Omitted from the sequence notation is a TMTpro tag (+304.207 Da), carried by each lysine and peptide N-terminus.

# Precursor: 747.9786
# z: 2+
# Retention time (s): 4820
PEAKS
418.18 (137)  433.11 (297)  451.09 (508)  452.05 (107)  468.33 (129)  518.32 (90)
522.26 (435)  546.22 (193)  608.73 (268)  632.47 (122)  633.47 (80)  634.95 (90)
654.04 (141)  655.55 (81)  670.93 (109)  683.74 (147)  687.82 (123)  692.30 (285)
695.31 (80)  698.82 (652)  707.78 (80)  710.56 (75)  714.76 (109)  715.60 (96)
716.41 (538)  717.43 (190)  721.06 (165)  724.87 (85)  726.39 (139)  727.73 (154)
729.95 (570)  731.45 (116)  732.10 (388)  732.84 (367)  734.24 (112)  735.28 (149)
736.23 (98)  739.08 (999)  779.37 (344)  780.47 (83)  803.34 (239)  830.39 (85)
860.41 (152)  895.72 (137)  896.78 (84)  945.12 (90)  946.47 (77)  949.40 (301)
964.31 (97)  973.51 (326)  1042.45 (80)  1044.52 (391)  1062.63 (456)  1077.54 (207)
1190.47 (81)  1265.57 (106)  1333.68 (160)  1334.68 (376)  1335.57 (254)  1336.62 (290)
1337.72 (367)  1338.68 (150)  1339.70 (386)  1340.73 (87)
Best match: QLGLSGIAK (secure, 99%)
PTMs: only the fixed ones | Calculated mass: 1493.9427 Da | Precursor mass error: -0.0 ppm | Intensity explained: 43% | Bond coverage: 7 of 8 | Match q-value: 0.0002 | From protein: Neurotrypsin (PRSS12, P56730) | Organism: Homo sapiens | Precursor neutral mass: 1493.943 Da | Residues whose order the peaks leave open: G3-L4
Ion assignments: 739.08 = precursor-H2O++, 716.41 = b4, 451.09 = y1, 1062.63 = y8, 522.26 = y2, 1044.52 = b8, 779.37 = y5, 973.51 = b7, 949.40 = y7, 433.11 = b1, 692.30 = y4, 803.34 = b5, 546.22 = b2, 717.43 = b4 M+1, 860.41 = b6, 452.05 = y1 M+1, 518.32 = a2, 780.47 = y5 M+1

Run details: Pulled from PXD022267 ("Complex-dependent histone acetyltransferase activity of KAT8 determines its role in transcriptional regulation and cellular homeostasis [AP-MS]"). organism=Homo sapiens. The study examines how the acetyltransferase KAT8 acts within the NSL and MSL complexes in human cells. For this interactome part, FLAG-tagged NSL complex members (KANSL2, KANSL3, KAT8) were immunoprecipitated from THP-1 cells and compared with parental THP-1 cells, four replicates each, multiplexed with TMTpro. Recorded for this sample: strain: THP-1; material: cells, anti-FLAG immunoprecipitate; treatment: anti-FLAG pull-down; mixed bait: parental, FLAG-KANSL2, FLAG-KANSL3, FLAG-KAT8. Proteolysis: trypsin. Spectra were acquired by CID fragmentation; the instrument was Orbitrap Fusion Lumos. Expect fragment mass errors of up to 0.5 m/z.